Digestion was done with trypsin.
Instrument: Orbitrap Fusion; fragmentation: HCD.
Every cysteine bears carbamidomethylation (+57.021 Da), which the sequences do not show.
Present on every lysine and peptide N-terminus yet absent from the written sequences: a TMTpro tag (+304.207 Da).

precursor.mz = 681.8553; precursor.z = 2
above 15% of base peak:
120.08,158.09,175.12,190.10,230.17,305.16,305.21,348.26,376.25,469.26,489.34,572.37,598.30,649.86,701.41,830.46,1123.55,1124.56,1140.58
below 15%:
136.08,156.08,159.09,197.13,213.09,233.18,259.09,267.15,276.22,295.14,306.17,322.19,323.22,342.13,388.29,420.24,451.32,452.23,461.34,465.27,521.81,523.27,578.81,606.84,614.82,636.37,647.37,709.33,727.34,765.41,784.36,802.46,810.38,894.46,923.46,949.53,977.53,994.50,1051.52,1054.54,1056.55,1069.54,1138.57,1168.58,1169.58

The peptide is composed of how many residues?
The peptide is 8 residues long.

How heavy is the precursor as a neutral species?
1361.696 Da, where the mass equals 2 times (m/z − 1.00728).

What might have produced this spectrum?
ALM(ox)EEFFR
ID confidence: near certain, 99%

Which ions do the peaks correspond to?
Imm-F at 120.08; y1-NH3 at 158.09; y1 at 175.12; EE internal at 259.09; FF-CO internal at 267.15; FF internal at 295.14; y2-NH3 at 305.16; tag ion at 305.21; y2 at 322.19; a1 at 348.26; b1 at 376.25; y3-NH3 at 452.23; a2 at 461.34; y3 at 469.26; b2 at 489.34; b3-CH4SO at 572.37; y4 at 598.30; b3 at 636.37; parent-CH4SO 2+ at 649.86; b4-CH4SO at 701.41; y5-H2O at 709.33; y5 at 727.34; b4 at 765.41; y6-CH4SO at 810.38; b5-CH4SO at 830.46; b5 at 894.46; y7-CH4SO at 923.46; b6-CH4SO at 977.53

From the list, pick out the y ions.
y1, y2, y3, y4 and y5.

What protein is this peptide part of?
Dual specificity calcium/calmodulin-dependent 3',5'-cyclic nucleotide phosphodiesterase 1B (Pde1b, Q01066), residues 386 to 393.

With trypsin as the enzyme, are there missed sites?
The peptide contains none.